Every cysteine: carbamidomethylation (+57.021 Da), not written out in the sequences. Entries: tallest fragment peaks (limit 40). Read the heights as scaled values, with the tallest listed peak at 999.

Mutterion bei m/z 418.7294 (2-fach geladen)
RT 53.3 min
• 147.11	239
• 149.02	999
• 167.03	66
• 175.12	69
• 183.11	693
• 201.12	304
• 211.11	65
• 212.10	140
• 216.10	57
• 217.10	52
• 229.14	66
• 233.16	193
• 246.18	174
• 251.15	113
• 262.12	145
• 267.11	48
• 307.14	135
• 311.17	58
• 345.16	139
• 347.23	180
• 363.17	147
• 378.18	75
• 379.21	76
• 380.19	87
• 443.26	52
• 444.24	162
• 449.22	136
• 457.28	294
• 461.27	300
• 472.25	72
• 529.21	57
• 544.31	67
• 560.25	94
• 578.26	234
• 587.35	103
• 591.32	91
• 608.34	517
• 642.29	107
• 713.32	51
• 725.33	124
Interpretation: EVFNTVK
Match confidence: high, 99%
Mods: none | Theoretical neutral mass: 835.4440 Da | Mass error: +0.3 ppm | Bonds covered: 5 of 6 | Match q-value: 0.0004 | Precursor neutral mass: 835.444 Da
Peak identities: y5 608.34, a2 201.12, y4 461.27, y1 147.11, y3 347.23, y2 246.18, y4-NH3 444.24, int. FNT 363.17, int. FNT-H2O 345.16, y5-NH3 591.32, b2-H2O 211.11, y4-H2O 443.26

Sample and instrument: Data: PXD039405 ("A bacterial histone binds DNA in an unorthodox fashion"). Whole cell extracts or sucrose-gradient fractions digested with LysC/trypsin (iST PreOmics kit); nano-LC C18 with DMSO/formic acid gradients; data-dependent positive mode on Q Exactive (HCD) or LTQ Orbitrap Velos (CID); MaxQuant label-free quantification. Sample conditions: organism: Bdellovibrio bacteriovorus; material: cells; extract: whole cell extract; method: Q Exactive, HCD, 120 min gradient. The sample was digested using trypsin. How were the ions fragmented? By HCD.